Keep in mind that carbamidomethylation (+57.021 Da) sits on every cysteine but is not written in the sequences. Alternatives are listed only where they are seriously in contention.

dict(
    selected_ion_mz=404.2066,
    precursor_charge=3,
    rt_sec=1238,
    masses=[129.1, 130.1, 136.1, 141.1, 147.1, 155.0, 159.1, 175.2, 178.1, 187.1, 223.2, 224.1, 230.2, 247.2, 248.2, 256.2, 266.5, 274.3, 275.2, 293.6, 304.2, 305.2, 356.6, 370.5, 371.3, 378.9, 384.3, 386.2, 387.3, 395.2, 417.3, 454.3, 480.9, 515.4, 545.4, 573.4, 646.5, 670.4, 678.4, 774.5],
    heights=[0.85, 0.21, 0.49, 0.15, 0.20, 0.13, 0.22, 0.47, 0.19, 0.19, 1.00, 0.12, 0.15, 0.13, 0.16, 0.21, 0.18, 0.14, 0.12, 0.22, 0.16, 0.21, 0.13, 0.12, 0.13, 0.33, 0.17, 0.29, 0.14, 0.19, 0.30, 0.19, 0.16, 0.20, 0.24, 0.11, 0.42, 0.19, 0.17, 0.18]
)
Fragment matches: {"y1": 175.2, "y2": 304.2, "y3": 417.3, "y4": 545.4, "y5": 646.5, "y6": 774.5, "y8++": 480.9, "b8++": 454.3, "y6-H2O++": 378.9, "b5-H2O++": 274.3, "a2": 223.2, "Y immonium": 136.1}
Best match: SYGEQTKIER
Est. probability: 0.99
Formula: C51H83N15O19
Calculated monoisotopic mass: 1209.5990 Da
Error: -0.8 ppm
Share of listed intensity explained: 43%
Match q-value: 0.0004
From protein: Insulin-like growth factor-binding protein 5 (Igfbp5, Q07079)
Species: Mus musculus
Measured neutral mass: 1209.598 Da

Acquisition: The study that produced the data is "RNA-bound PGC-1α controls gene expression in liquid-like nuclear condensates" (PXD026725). In terms of species, the sample is from Mus musculus. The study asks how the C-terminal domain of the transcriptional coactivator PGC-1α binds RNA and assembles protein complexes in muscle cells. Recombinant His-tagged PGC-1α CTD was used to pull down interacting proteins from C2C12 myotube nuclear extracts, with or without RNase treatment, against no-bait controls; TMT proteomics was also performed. Digestion of the proteins employed trypsin. Fragments were measured at unit resolution, so match them within 0.5 m/z.